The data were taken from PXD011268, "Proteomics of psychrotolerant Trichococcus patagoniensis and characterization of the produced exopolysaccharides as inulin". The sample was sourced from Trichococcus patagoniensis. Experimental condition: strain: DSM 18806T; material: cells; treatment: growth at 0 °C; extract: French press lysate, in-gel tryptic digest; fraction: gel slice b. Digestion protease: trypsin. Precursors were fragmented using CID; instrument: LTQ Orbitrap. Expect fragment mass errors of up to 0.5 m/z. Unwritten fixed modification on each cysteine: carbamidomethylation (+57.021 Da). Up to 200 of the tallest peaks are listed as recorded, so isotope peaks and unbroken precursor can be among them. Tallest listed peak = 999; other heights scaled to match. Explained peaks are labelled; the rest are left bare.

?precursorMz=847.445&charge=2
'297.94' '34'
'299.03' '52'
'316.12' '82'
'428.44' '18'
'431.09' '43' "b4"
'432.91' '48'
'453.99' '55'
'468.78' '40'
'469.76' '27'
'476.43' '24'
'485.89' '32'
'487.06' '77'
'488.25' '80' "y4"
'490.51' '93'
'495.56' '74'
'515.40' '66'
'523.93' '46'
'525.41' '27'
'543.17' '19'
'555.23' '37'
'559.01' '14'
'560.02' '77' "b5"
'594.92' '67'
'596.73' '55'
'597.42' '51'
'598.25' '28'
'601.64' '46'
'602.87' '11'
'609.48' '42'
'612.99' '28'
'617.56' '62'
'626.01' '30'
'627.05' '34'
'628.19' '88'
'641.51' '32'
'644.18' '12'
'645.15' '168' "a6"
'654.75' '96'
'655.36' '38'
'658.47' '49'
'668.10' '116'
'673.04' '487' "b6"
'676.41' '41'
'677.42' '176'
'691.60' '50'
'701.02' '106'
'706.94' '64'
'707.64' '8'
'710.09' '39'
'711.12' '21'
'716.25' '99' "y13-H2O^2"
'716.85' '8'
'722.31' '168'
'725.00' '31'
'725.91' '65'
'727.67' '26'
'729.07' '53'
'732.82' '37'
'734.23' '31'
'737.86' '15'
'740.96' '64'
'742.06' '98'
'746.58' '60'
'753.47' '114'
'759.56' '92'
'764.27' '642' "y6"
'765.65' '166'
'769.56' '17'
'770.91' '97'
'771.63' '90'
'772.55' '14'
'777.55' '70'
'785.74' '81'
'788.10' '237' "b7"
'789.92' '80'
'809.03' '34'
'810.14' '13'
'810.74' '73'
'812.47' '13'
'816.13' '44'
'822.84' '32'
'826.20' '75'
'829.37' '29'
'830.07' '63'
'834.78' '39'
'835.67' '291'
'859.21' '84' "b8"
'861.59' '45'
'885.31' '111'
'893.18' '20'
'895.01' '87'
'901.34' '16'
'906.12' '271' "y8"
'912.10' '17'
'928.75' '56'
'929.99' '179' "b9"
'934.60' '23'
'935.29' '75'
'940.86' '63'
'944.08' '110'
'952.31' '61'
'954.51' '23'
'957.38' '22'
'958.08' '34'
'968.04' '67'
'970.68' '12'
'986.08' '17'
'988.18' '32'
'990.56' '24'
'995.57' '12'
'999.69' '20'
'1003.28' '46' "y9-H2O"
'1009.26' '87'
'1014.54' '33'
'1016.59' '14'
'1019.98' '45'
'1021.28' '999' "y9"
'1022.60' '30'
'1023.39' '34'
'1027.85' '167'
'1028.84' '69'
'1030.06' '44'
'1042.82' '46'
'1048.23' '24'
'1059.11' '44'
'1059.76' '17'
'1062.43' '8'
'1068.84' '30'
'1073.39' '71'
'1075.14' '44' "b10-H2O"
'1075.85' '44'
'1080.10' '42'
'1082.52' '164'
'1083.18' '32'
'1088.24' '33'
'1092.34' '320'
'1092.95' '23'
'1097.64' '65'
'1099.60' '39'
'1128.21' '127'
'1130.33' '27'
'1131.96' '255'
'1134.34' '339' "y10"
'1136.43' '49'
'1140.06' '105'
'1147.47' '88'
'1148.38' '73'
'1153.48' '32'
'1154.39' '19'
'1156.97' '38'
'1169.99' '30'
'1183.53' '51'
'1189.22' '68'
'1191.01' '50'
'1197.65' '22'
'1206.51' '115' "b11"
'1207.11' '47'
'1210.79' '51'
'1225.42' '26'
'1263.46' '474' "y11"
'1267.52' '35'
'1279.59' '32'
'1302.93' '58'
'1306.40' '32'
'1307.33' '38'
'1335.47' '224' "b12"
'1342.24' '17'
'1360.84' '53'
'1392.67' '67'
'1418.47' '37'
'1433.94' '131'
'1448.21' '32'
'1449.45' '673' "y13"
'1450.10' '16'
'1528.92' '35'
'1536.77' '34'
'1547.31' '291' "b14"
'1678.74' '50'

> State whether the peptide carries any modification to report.
None to report.

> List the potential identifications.
MLGEEIDAAYLELVK [near certain]

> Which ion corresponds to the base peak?
The peak at m/z 1021.28 is assigned to y9, which represents the last 9 residues (DAAYLELVK), charge 1+.